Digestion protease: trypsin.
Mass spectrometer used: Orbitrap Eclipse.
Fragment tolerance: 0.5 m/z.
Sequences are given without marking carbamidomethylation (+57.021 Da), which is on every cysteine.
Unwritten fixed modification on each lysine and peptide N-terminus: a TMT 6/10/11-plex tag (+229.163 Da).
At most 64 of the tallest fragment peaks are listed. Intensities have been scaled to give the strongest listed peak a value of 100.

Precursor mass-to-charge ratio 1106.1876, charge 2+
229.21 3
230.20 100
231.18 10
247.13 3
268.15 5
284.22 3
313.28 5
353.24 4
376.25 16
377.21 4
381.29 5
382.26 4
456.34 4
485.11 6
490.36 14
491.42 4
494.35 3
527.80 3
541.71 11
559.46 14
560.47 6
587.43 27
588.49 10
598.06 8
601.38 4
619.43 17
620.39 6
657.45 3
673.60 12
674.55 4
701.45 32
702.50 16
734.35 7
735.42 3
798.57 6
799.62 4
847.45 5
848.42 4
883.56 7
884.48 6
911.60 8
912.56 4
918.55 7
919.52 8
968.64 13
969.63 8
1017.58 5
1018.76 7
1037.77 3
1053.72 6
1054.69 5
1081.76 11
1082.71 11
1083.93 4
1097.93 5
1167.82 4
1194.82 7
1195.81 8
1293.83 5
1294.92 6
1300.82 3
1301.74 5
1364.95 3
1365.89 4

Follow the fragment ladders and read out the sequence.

Taking the precursor at m/z 1106.1876 with its charge of 2+, we get a neutral mass of 2210.361 Da.

y series (read from the C-terminus; start 19.018, water plus a proton):
y1 376.25: +357.23 = K(+229.16)
y2 490.36: +114.11 = N
y3 619.43: +129.07 = E
y4 734.35: +114.92 = D
y5 847.45: +113.10 = L/I
y6 918.55: +71.10 = A
y7 1017.58: +99.03 = V
y? 1300.82: +283.24 = a gap, perhaps P + W
Gap from the last y ion to MH+: 910.55 = residues not identified by this step

b ladder as read from the N-terminus, with a proton (1.007) as the base:
b1 587.43: +586.42 = K(+229.16) with the terminal +229.16
b2 701.45: +114.02 = N
b3 798.57: +97.12 = P
b4 911.60: +113.03 = L/I
b5 968.64: +57.04 = G
b6 1081.76: +113.12 = L/I
b7 1194.82: +113.06 = L/I
b8 1293.83: +99.01 = V
b9 1364.95: +71.12 = A

The match is KNPLGLIVALDENK (calculated mass 2210.361 Da). These steps cannot tell L from I.

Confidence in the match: very high
Fragment assignments:
mz,ion
376.25,y1
377.21,y1 M+1
490.36,y2
491.42,y2 M+1
559.46,a1
587.43,b1
588.49,b1 M+1
601.38,y3-H2O
619.43,y3
620.39,y3 M+1
673.60,a2
701.45,b2
702.50,b2 M+1
734.35,y4
735.42,y4 M+1
798.57,b3
799.62,b3 M+1
847.45,y5
883.56,a4
911.60,b4
912.56,b4 M+1
918.55,y6
968.64,b5
969.63,b5 M+1
1017.58,y7
1053.72,a6
1081.76,b6
1194.82,b7
1293.83,b8
1300.82,y10
1364.95,b9